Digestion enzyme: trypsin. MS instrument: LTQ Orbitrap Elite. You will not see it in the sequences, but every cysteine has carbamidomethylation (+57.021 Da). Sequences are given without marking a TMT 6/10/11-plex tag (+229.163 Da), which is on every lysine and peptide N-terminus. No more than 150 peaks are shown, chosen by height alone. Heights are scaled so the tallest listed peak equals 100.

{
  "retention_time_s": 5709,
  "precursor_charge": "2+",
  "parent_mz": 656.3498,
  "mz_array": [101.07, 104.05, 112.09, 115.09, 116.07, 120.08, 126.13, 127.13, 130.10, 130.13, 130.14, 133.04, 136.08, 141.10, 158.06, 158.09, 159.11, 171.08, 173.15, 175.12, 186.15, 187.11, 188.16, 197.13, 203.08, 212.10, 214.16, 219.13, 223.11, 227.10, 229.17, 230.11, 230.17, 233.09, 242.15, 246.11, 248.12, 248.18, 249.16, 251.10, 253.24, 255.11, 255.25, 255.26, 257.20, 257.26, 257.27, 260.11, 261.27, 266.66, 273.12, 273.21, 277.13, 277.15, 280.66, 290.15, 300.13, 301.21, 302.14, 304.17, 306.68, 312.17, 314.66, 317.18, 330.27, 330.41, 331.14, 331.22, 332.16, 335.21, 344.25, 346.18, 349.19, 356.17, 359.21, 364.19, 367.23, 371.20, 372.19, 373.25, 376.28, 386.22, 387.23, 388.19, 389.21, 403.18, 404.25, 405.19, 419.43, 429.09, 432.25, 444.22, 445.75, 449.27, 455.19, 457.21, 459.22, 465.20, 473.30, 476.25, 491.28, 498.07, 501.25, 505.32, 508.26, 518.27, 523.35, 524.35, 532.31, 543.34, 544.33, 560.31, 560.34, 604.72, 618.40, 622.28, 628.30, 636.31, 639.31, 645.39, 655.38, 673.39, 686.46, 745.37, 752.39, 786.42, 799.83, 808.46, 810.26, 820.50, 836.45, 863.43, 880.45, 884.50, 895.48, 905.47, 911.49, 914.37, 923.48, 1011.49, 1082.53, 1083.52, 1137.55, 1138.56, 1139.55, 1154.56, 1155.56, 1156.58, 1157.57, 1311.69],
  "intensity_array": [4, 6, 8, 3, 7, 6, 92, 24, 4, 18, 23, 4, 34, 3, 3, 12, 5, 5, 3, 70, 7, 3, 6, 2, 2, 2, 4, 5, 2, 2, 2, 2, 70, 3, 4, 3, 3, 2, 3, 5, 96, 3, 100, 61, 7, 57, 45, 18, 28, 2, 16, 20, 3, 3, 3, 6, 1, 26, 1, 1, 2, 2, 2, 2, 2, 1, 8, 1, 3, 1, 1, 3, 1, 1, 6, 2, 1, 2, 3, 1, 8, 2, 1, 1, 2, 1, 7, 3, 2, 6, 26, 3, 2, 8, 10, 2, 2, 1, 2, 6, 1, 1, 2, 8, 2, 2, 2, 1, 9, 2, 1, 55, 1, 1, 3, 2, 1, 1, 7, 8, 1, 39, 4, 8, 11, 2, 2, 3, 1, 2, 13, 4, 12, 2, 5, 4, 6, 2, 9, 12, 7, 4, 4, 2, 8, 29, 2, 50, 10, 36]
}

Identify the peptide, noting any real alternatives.
- AMQLYSVDR - 99%

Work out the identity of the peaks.
y(1)	175.12
y(2)	290.15
y(3)	389.21
y(4)	476.25
y(5)	639.31
y(6)	752.39
y(7)	880.45
y(8)	1011.49
b(1)	301.21
b(2)	432.25
b(3)	560.31
b(4)	673.39
b(5)	836.45
b(6)	923.48
y(1)-NH3	158.09
y(2)-NH3	273.12
y(3)-H2O	371.20
y(3)-NH3	372.19
y(4)-NH3	459.22
y(4)-NH3(2+)	230.11
y(5)-NH3	622.28
y(7)-NH3	863.43
b(6)-H2O	905.47
a(1)	273.21
a(2)	404.25
a(3)	532.31
a(4)	645.39
a(5)	808.46
parent	1311.69
SVD internal	302.14
LYS-H2O internal	346.18
LYS internal	364.19
YSVD internal	465.20
Imm-Q	101.07
Imm-M	104.05
Imm-R-NH3	112.09
Imm-Y	136.08
tag ion	230.17
reporter	126.13
reporter	127.13
reporter	130.13
reporter	130.14